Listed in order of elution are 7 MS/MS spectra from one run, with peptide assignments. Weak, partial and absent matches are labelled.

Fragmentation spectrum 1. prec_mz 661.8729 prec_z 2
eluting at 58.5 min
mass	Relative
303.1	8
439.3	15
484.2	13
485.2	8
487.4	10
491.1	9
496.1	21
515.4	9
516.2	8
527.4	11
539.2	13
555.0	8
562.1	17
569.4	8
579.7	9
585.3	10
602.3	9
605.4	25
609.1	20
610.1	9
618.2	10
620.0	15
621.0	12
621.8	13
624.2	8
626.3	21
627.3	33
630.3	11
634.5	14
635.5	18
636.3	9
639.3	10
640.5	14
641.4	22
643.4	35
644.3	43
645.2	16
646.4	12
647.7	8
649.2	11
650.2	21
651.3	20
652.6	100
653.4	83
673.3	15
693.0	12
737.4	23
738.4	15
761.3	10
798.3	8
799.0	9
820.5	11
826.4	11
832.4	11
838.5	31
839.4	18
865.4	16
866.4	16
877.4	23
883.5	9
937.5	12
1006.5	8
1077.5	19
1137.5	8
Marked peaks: 652.6 precursor-H2O++, 838.5 y8, 737.4 y7, 496.1 y4, 839.4 y8 isotope, 865.4 b10-H2O, 439.3 y3, 484.2 b5, 937.5 y9, 826.4 b9, 585.3 b6, 883.5 b10, 569.4 y11++, 1137.5 y11
Call: ALSLVTGALGYEK picked at isotope +1
ID confidence: firm
Could also be: none in contention
Elemental formula: C60H100N14O19; Theoretical neutral mass: 1320.7289 Da; Neutral mass: 1321.731 Da (M+1 peak)

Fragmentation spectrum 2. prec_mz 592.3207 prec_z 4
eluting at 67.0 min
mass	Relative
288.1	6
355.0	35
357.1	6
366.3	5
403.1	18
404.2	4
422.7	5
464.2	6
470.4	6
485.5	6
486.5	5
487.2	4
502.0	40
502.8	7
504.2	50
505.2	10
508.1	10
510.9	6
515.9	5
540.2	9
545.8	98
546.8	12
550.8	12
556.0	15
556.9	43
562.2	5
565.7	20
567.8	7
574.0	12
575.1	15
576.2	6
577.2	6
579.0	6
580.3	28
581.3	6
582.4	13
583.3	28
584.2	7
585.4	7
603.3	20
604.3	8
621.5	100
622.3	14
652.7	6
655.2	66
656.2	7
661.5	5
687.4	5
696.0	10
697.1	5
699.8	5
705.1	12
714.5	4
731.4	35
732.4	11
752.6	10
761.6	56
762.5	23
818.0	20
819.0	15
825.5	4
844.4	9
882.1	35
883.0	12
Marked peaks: 621.5 b18+++, 545.8 b16+++, 655.2 b19+++, 761.6 b15++, 504.2 y4, 882.1 b17++, 731.4 y6, 818.0 b16++, 603.3 y5, 403.1 y3, 705.1 b14++, 732.4 y6 isotope, 696.0 b14-H2O++, 508.1 b15+++, 505.2 y4 isotope, 844.4 y7, 604.3 y5 isotope, 288.1 y2, 661.5 b13++, 487.2 y4-NH3, 404.2 y3 isotope
Call: HVAELDFRPGGAASLLQVTDLR picked at isotope +1
ID confidence: firm
Could also be: none in contention
Elemental formula: C104H169N31O32; Theoretical neutral mass: 2364.2550 Da; Neutral mass: 2365.254 Da (M+1 peak)

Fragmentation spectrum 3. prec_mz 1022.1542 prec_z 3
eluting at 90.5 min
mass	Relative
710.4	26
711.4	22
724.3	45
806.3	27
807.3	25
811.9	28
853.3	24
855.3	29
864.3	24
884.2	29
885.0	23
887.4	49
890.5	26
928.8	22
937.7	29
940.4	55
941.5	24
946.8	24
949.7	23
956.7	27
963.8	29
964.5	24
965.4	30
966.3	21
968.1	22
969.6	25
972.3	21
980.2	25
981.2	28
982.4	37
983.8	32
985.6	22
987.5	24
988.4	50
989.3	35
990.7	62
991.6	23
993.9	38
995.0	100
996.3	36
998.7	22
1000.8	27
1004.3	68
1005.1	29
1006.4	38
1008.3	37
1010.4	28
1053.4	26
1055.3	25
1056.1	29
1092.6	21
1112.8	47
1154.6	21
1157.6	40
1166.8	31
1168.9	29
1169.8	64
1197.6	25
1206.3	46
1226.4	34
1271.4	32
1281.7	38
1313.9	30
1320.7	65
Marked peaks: 1206.3 b22++, 1006.4 b18++, 982.4 y8, 1166.8 y10, 1313.9 b12, 1053.4 y9, 964.5 y8-H2O, 949.7 b17++
Call: KIEDAIDGAITWLDNNQLAEAEEFDDK picked at isotope +1
ID confidence: good
Could also be: none in contention
Elemental formula: C133H203N33O50; Theoretical neutral mass: 3062.4357 Da; Neutral mass: 3063.441 Da (M+1 peak)

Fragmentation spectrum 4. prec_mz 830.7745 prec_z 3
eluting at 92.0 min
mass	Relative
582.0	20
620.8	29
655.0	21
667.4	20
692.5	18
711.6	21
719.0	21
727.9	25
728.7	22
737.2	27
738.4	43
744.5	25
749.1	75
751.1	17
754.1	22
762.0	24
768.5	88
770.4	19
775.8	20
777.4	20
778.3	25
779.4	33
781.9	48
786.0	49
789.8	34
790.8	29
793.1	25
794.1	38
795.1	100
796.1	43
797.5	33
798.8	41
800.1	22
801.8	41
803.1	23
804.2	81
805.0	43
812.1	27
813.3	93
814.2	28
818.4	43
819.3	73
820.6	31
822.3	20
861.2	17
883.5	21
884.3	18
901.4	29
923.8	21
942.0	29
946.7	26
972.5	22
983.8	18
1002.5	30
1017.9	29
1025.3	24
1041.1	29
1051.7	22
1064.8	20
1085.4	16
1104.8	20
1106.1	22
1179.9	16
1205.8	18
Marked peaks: 620.8 b14++, 946.7 y18++, 744.5 y6
Call: AGVLVGTGMGGLQVFSDGVQNLLEK picked at isotope +1
ID confidence: tentative
Could also be: none in contention
Neutral mass: 2489.302 Da (M+1 peak)

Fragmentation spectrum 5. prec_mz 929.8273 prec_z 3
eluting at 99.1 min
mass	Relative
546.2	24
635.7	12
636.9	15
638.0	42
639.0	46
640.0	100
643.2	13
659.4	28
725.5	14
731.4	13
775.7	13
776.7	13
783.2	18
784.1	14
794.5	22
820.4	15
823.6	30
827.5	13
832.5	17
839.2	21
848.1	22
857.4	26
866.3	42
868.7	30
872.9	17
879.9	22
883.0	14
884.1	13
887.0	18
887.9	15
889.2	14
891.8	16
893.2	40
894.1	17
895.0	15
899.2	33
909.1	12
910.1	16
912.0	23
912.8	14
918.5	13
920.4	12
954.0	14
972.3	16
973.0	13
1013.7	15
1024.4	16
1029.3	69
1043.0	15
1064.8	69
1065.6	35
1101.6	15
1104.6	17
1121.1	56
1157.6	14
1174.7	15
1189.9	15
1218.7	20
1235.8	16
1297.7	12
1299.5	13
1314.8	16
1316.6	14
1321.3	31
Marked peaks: 1029.3 y10 or b19++, 1064.8 b20++, 1121.1 b21++, 899.2 b17-H2O++, 659.4 y6, 546.2 y5, 794.5 b8, 1104.6 b11-H2O, 972.3 y9 or b18++
Call: LLQGGPEVQVTMVEYLGELALANDVK picked at isotope +1
ID confidence: fair
Could also be: none in contention
Neutral mass: 2786.460 Da (M+1 peak)

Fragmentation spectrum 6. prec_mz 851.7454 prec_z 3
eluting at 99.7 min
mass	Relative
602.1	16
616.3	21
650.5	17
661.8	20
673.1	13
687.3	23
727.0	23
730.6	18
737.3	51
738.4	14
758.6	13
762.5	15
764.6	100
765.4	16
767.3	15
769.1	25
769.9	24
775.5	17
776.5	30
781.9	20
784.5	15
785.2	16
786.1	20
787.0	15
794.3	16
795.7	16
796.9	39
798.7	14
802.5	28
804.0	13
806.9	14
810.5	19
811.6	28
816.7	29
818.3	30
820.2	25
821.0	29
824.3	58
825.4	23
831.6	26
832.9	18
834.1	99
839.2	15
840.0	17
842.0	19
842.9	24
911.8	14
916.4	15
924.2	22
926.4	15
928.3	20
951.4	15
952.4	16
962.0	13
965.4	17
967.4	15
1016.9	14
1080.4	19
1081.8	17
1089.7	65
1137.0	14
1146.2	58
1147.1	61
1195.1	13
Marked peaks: 834.1 b15-H2O++, 1089.7 b19++, 1146.2 b20++, 737.3 b13++, 842.9 b15++, 616.3 b11++, 965.4 y8, 673.1 b12++
Call: DFSDVKPAEELLENPAFQFLQD picked at isotope +1
ID confidence: fair
Could also be: none in contention
Neutral mass: 2552.214 Da (M+1 peak)

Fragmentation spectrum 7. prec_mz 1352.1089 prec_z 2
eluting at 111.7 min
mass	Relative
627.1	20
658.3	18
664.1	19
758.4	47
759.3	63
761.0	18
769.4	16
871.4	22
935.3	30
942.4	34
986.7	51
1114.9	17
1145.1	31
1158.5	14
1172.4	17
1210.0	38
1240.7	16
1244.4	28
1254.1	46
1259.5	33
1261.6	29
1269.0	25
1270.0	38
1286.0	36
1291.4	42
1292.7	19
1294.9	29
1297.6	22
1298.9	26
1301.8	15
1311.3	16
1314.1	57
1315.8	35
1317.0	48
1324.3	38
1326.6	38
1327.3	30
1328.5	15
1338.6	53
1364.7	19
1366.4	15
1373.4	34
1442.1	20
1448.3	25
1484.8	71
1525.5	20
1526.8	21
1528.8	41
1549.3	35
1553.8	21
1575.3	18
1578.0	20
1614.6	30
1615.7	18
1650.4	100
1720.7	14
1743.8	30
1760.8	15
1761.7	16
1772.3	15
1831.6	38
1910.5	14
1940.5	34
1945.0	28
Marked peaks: 1338.6 y11, 758.4 y6, 1831.6 b16, 942.4 y8 or b8, 1743.8 y15-NH3 or b15-NH3, 1945.0 b17, 871.4 y7, 1526.8 y13, 1760.8 y15 or b15, 1158.5 b10-H2O
Call: DQSSFDDFFSGMPWLAIPLEDER picked at isotope +1
ID confidence: good
Could also be: none in contention
Elemental formula: C122H172N28O40S; Theoretical neutral mass: 2701.2006 Da; Neutral mass: 2702.203 Da (M+1 peak)

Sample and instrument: Proteins were cut into peptides with trypsin. Fragmentation type: CID. Fragment tolerance: 0.5 m/z.